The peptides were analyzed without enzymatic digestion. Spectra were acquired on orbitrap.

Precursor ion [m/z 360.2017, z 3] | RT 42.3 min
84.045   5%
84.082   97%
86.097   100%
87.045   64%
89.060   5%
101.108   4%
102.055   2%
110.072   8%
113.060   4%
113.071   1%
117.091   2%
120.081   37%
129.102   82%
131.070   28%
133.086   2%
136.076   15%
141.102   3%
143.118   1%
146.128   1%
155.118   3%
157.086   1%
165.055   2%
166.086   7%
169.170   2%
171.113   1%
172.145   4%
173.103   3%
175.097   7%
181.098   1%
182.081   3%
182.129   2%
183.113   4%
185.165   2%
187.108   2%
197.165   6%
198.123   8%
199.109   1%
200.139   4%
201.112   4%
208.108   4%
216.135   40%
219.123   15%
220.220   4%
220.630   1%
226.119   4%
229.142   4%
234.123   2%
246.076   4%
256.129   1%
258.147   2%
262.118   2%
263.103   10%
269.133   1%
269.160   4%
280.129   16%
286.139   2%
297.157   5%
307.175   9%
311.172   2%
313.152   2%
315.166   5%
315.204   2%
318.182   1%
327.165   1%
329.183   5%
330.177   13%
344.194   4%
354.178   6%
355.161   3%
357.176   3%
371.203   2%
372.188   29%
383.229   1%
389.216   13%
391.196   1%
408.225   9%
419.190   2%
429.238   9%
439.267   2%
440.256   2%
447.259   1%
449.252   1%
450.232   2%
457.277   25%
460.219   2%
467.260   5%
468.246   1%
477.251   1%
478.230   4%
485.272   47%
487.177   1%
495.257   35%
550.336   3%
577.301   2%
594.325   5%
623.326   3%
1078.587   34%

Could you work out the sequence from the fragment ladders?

The precursor at m/z 360.2017, charge 3+, has a neutral mass of 1077.583 Da.

The y ladder begins at 19.018 (water plus a proton) and is read from the C-terminus:
y1 166.086: +147.068 = F
y2 280.129: +114.043 = N
y3 408.225: +128.096 = K
y4 495.257: +87.032 = S
y5 594.325: +99.068 = V
MH+ minus the last y ion: 484.27 = residues not identified by this step

Take a proton (1.007) as the start and read the b series from the N-terminus:
b2 200.139: +199.132 = maybe A + K; order not shown
b3 315.166: +115.027 = D
b4 372.188: +57.022 = G
b5 485.272: +113.084 = L/I

Putting the steps together: [199.132]DGLVSKNF. This is not a full sequence. Each L may be isoleucine.

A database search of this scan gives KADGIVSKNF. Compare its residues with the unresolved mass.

Gap 199.132 -> KA (199.132)
Peptide mass: 1077.582 Da (calculated).

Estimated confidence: 0.99
Fragment annotation: 86.097 [L/I immonium], 84.082 [K-NH3 immonium], 485.272 [b5], 120.081 [F immonium], 495.257 [y4], 1078.587 [prec], 372.188 [b4], 457.277 [a5], 280.129 [y2], 330.177 [int SKN], 263.103 [y2-NH3], 408.225 [y3], 166.086 [y1], 354.178 [b4-H2O], 315.166 [b3], 594.325 [y5], 467.260 [b5-H2O], 297.157 [b3-H2O], 200.139 [b2], 183.113 [b2-NH3], 172.145 [a2], 478.230 [y4-NH3], 101.108 [a1], 344.194 [a4], 355.161 [b4-NH3], 357.176 [int ADGI], 315.204 [int VSK], 262.118 [y2-H2O], 182.129 [b2-H2O], 577.301 [y5-NH3], 286.139 [int DGI], 468.246 [b5-NH3], 391.196 [y3-NH3], 477.251 [y4-H2O]